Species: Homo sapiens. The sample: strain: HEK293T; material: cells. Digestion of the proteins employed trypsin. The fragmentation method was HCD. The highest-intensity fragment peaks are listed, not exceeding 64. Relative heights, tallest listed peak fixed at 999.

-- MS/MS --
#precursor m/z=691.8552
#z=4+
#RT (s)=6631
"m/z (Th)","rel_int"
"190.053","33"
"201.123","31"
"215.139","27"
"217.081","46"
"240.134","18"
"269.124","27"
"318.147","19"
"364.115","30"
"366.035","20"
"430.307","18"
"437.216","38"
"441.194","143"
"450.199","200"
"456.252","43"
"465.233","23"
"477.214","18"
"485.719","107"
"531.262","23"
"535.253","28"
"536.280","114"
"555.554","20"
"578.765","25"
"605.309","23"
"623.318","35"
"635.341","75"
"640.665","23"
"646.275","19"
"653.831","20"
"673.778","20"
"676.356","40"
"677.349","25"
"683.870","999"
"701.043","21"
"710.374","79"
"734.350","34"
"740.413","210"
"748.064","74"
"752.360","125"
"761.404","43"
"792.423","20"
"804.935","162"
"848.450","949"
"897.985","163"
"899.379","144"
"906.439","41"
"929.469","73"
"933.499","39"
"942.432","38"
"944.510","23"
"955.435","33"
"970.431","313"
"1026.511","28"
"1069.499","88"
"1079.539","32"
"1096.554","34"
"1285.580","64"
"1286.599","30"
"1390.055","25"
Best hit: HGLEVSEM[+15.9949]AVSELPGNPNAVWTVRR
P(correct): 0.90
PTMs: oxidation on M8
Formula: C119H190N36O38S
Precursor mass error: +5.6 ppm
Matched intensity: 83%
Observed mass: 2763.392 Da
Matched peaks: 201.12: int TV, 217.08: int SE, 269.12: int PGN, 318.15: int M[+15.9949]AV, 364.12: int SEM[+15.9949], 437.22: b(4), 441.19: b(8)-H2O++, 450.20: b(8)++, 456.25: y(12)+++, 485.72: b(9)++, 535.25: b(10)++, 536.28: b(5), 578.77: b(11)++, 605.31: b(6)-H2O, 623.32: b(6), 635.34: y(11)++, 683.87: y(12)++, 734.35: b(7)-H2O, 740.41: y(13)++, 752.36: b(7), 804.94: y(14)++, 848.45: y(15)++, 897.99: y(16)++, 899.38: b(8), 933.50: y(17)++, 942.43: a(9), 970.43: b(9), 1069.50: b(10), 1285.58: b(12)